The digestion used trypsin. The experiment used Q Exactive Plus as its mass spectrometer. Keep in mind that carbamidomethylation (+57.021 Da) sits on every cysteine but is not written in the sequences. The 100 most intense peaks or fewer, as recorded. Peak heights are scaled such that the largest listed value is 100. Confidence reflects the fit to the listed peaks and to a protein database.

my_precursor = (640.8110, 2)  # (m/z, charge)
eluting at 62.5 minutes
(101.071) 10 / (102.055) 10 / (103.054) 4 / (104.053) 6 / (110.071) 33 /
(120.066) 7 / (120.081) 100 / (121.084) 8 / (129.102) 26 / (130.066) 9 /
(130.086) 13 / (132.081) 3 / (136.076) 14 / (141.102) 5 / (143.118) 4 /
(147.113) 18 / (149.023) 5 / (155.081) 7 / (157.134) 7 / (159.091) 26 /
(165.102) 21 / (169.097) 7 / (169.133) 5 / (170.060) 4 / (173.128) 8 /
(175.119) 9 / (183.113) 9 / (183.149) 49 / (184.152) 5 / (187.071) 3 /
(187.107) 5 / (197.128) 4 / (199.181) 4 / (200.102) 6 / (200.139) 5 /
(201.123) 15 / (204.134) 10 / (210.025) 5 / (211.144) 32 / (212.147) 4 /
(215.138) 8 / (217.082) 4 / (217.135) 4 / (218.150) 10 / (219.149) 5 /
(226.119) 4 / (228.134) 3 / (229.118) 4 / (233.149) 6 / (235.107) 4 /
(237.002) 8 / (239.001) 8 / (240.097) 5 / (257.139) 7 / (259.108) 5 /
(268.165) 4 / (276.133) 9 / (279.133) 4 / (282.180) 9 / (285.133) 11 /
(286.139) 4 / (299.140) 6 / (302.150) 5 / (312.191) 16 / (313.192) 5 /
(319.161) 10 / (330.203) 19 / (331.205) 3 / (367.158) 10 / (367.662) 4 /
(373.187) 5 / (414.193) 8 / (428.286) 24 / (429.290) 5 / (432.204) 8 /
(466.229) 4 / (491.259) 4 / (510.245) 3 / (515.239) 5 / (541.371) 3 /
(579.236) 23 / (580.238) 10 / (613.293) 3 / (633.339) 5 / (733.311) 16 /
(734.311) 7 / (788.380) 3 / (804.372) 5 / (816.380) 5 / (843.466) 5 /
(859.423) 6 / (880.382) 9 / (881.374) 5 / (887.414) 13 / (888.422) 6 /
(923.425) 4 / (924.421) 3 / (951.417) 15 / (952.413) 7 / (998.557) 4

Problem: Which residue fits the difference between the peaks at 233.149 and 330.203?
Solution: They sit 97.054 apart, and that matches proline (P) (residue mass 97.053).

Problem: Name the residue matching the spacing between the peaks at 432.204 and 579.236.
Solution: The two peaks differ by 147.032; this matches methionine (M) with oxidation, residue mass 147.035.

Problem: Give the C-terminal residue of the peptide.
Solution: Threonine [T].

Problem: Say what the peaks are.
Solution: y1 +T (120.066), y2 +L (233.149), y3 +P (330.203), b2 +HF (285.133), b3 +F (432.204), b4 +M(ox) (579.236), b6 +PG (733.311), b6 2+ (367.158), b7 +F (880.382), b8 +A (951.417), y1-H2O (102.055), y2-H2O (215.138), y3-H2O (312.191), b3-H2O (414.193), b4-CH4SO (515.239), b7-CH4SO (816.380), b8-CH4SO (887.414), a2 (257.139), a8 (923.425), int. GFA (276.133), int. APL (282.180), int. PGF (302.150), int. PGFA (373.187), imm M (104.053), imm H (110.071), imm F (120.081), imm F isotope (121.084), b2 isotope (286.139), y3-H2O isotope (313.192), y3 isotope (331.205), b6 2+ isotope (367.662), b4 isotope (580.238), b6 isotope (734.311), b8-CH4SO isotope (888.422), a8 isotope (924.421), b8 isotope (952.413)

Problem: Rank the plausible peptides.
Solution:
#1 HFFM(ox)PGFAPLT | 0.98